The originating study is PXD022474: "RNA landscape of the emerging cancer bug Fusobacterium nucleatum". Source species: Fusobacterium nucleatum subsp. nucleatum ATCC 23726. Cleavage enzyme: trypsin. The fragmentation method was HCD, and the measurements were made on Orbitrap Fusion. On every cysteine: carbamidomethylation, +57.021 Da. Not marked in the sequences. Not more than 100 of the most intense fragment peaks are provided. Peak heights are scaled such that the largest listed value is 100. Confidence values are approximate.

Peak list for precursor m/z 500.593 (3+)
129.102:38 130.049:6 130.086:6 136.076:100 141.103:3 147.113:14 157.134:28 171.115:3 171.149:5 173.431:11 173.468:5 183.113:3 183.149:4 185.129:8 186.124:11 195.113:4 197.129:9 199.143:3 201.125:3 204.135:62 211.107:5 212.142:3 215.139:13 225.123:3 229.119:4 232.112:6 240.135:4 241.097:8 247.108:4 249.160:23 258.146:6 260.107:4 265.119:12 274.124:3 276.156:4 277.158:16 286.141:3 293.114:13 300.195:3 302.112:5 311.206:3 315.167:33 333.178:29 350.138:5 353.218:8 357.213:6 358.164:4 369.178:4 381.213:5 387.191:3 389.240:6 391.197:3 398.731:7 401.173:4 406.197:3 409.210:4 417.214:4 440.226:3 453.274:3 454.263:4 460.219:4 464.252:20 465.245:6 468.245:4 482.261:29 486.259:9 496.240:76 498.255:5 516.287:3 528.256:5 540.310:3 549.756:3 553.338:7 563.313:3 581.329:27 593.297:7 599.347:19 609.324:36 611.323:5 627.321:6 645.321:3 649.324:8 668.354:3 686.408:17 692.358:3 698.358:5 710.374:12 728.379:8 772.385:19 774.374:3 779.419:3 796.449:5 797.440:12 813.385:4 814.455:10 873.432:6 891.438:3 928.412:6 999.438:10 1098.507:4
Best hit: EIKEVEYLYEGK
Confidence: 0.99
Matched intensity: 60%; Backbone bonds with an ion: 7 of 11; Species: Fusobacterium nucleatum; Precursor neutral mass: 1498.757 Da; Order taken from the database: E1-V5
Explained peaks:
136.076 → imm. Y
496.240 → y4
204.135 → y2
129.102 → y1-H2O
609.324 → y5
315.167 → y3-H2O
482.261 → b4-H2O
333.178 → y3
581.329 → b5-H2O
599.347 → b5
772.385 → y6
147.113 → y1
215.139 → a2
293.114 → int. EY
265.119 → int. EY-CO
710.374 → b6-H2O
186.124 → y2-H2O
486.259 → int. KEVE
728.379 → b6
353.218 → b3-H2O
258.146 → int. KE
130.086 → y1-NH3
873.432 → b7-H2O
357.213 → int. KEV
211.107 → int. EV-H2O
240.135 → int. KE-H2O
229.119 → int. EV
891.438 → b7
406.197 → int. EYL
225.123 → b2-H2O
201.125 → int. EV-CO